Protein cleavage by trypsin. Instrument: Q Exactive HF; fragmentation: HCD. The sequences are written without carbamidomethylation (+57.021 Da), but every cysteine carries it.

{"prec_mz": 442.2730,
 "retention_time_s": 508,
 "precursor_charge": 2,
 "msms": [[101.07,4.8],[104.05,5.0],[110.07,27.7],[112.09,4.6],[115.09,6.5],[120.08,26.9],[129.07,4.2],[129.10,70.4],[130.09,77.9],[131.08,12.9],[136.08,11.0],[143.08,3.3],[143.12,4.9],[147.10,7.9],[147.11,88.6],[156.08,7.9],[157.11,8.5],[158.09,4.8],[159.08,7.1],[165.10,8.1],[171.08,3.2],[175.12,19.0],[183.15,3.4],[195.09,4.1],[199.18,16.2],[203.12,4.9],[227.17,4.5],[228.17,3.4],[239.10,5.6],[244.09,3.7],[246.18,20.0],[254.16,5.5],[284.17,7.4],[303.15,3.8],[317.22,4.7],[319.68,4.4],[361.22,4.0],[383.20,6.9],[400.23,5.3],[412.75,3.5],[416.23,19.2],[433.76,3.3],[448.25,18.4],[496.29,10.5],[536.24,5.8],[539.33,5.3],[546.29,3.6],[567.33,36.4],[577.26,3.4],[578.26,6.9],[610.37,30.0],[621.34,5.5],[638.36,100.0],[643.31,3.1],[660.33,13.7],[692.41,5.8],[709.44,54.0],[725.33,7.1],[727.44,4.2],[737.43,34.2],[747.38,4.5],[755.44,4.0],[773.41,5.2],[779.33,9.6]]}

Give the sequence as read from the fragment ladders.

The precursor's neutral mass is 882.531 Da, given m/z 442.2730 and charge 2+.

y series, read from the C-terminus, starting from water plus a proton (19.018):
y1 147.11: +128.09 = K
y2 246.18: +99.07 = V
y3 317.22: +71.04 = A
y ion 727.44: +410.22 = an unassigned stretch
Spacing between the final y ion and MH+: 156.10 = R

b ladder as read from the N-terminus, with a proton (1.007) as the base:
b2 254.16: +253.15 = possibly P + R
b3 383.20: +129.04 = E
b4 496.29: +113.09 = L/I
b5 567.33: +71.04 = A
b6 638.36: +71.03 = A
b7 737.43: +99.07 = V
From the end of the b ladder to the whole peptide (MH+, less water): 128.10 = K

Between the cleavages of b 254.16 and y 727.44, by the precursor mass: 97.05 = P

Calculated mass 882.529 Da; matched peptide RPELAAVK. These steps cannot tell L from I.

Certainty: near certain, 99%
Peak labels:
m/z 112.09: Imm-R-NH3
m/z 115.09: int(AA-CO)
m/z 129.10: y1-H2O
m/z 130.09: y1-NH3
m/z 143.08: int(AA)
m/z 147.11: y1
m/z 228.17: y2-H2O
m/z 246.18: y2
m/z 254.16: b2
m/z 284.17: b5++
m/z 317.22: y3
m/z 319.68: b6++
m/z 383.20: b3
m/z 433.76: p-NH3++
m/z 496.29: b4
m/z 539.33: a5
m/z 567.33: b5
m/z 610.37: a6
m/z 621.34: b6-NH3
m/z 638.36: b6
m/z 709.44: a7
m/z 727.44: y7
m/z 737.43: b7